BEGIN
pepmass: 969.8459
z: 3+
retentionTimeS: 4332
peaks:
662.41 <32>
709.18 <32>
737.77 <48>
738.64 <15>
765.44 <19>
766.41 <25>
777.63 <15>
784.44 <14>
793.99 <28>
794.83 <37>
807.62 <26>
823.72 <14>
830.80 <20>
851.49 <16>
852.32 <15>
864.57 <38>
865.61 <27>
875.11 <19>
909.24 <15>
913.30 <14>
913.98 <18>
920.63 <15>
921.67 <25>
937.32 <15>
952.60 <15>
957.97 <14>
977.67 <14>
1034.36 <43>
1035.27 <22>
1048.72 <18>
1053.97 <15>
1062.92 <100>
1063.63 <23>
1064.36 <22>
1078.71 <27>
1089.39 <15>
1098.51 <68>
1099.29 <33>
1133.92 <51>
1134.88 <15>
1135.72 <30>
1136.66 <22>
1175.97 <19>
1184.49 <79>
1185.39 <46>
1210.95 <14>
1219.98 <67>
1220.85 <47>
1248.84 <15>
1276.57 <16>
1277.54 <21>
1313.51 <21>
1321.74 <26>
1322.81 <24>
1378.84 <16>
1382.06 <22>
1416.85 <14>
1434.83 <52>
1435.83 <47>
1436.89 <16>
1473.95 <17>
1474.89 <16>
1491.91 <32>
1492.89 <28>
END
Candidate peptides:
1. IADALASAAGHLDDLPGALSALSDLH(+57.02)AHK (confidence 35%)
2. IADALASAAGHLDDLPGALSALSDLHAH(+57.02)K (confidence 35%)
The peaks do not settle the modification site.
Annotation, assuming the first: y5 662.41 | y20+++ or b15-H2O++ 709.18 | y14++ 737.77 | b16++ or b9-H2O 766.41 | y6 777.63 | b9 784.44 | y15++ 793.99 | b17++ 794.83 | b18++ 830.80 | y16++ 851.49 | y7 864.57 | y17++ 909.24 | y8 977.67 | y19++ 1034.36 | y9 1048.72 | y20++ 1062.92 | a12 1063.63 | y21++ 1098.51 | y22++ 1133.92 | y10 1135.72 | y10 isotope 1136.66 | y11 1248.84 | b26++ 1277.54 | b14 1321.74 | b14 isotope 1322.81 | b15-H2O 1416.85 | b15 1434.83 | b15 isotope 1435.83 | y14 1473.95 | y14 isotope 1474.89

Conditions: The specimen is from Mus musculus. The sample: strain: BALB/c; material: cochlea. Digestion: trypsin. Precursors were fragmented using CID; instrument: LTQ Orbitrap Velos. Fragments were measured at unit resolution, so match them within 0.5 m/z.